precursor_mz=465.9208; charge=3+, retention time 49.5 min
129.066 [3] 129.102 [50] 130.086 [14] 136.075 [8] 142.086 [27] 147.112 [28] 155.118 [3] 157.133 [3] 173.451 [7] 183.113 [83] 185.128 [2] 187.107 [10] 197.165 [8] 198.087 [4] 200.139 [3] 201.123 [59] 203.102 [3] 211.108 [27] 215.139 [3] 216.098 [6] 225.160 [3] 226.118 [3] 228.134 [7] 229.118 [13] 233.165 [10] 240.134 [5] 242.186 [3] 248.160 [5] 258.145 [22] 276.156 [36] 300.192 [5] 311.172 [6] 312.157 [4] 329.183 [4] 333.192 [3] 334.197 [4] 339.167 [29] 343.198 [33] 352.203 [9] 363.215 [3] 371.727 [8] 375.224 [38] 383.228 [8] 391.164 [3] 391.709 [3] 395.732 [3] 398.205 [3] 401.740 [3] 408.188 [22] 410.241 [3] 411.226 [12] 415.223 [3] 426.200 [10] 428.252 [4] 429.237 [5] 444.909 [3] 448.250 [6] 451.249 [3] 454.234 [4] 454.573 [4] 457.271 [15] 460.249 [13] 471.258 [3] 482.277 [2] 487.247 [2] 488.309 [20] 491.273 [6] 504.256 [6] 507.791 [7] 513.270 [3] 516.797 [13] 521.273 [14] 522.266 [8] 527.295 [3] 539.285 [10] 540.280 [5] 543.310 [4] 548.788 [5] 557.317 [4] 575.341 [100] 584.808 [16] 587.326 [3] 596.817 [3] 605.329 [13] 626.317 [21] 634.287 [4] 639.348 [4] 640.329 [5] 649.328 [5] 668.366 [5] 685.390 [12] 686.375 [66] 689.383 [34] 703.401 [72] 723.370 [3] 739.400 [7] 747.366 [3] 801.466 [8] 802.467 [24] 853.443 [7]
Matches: {"K[Carboxymethyl]LDKNISQYTK": "75%"}
Observed mass: 1394.741 Da
Annotated peaks:
y1-H2O: 129.102
y1: 147.112
b2-NH3²⁺: 142.086
y5: 626.317
y4-H2O: 521.273
y1-NH3: 130.086
y10²⁺: 605.329
p-NH3³⁺: 460.249
y3: 411.226
y4: 539.285
imm Y: 136.075
y6: 739.400
y7: 853.443
y8²⁺: 491.273
y9²⁺: 548.788
b5-NH3: 640.329
b2: 300.192
y9-NH3²⁺: 540.280
b7²⁺: 429.237
y2: 248.160
b5²⁺: 329.183
b4: 543.310
b5-H2O: 639.348
b3: 415.223
y10-NH3²⁺: 596.817

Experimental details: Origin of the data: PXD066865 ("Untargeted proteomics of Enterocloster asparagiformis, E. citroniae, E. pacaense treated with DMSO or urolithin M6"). Conditions of this sample: material: cell lysate; treatment: vehicle (DMSO); time: 4 h. Protease for the digest: trypsin. Instrument: Orbitrap Fusion.